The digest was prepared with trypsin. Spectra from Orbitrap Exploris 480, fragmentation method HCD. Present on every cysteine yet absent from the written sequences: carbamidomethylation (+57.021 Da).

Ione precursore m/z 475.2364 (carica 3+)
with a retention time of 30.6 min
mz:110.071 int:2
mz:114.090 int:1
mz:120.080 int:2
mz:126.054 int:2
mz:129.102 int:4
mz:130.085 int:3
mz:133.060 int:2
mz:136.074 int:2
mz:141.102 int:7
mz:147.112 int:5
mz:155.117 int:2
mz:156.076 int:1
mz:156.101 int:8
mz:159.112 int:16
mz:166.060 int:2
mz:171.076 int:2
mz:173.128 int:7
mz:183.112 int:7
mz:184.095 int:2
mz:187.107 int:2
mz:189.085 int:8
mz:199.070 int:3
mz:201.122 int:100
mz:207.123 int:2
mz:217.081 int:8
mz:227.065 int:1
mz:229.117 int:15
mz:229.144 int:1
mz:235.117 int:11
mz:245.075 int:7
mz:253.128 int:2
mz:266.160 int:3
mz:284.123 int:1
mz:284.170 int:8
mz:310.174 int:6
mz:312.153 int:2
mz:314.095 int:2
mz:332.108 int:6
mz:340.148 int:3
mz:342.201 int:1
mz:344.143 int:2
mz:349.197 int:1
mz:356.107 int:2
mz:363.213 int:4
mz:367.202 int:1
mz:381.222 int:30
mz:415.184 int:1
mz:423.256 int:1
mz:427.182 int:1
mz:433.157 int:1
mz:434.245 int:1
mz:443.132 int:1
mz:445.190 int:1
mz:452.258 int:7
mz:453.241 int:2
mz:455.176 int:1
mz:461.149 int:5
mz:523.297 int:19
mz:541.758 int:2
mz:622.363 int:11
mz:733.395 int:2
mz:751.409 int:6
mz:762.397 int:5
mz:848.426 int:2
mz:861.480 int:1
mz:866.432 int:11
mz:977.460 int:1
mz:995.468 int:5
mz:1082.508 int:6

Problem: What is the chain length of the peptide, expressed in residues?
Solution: Its length is 13 residues.

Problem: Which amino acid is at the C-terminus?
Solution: Lysine [K].

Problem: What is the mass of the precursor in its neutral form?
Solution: 1422.687 Da, i.e. (m/z − 1.00728) × 3.

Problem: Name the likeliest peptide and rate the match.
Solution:
- DILSEDEVAAPHK: 99%

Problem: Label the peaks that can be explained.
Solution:
110.071 imm. H
129.102 y1-H2O
130.085 y1-NH3
147.112 y1
189.085 internal SE-CO
199.070 internal SE-H2O
201.122 a2
207.123 internal PH-CO
217.081 internal SE
227.065 internal ED-H2O
229.117 b2
235.117 internal PH
245.075 internal ED
266.160 y2-H2O
284.170 y2
314.095 internal SED-H2O
332.108 internal SED
342.201 b3
344.143 internal DEV
363.213 y3-H2O
367.202 y7-H2O++
381.222 y3
445.190 internal LSED
452.258 y4
461.149 internal SEDE
523.297 y5
541.758 y10++
622.363 y6
733.395 y7-H2O
751.409 y7
848.426 y8-H2O
866.432 y8
977.460 y9-H2O
995.468 y9
1082.508 y10

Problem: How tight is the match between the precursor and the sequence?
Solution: Calculated m/z 475.2403 implies an error of -8.2 ppm.

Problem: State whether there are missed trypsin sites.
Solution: None were missed.

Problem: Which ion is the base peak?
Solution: m/z 201.122 is due to a2, that is, the first 2 residues (DI), charge 1+, minus CO.

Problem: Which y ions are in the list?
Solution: y1, y2, y3, y4, y5, y6, y7, y8, y9 and y10.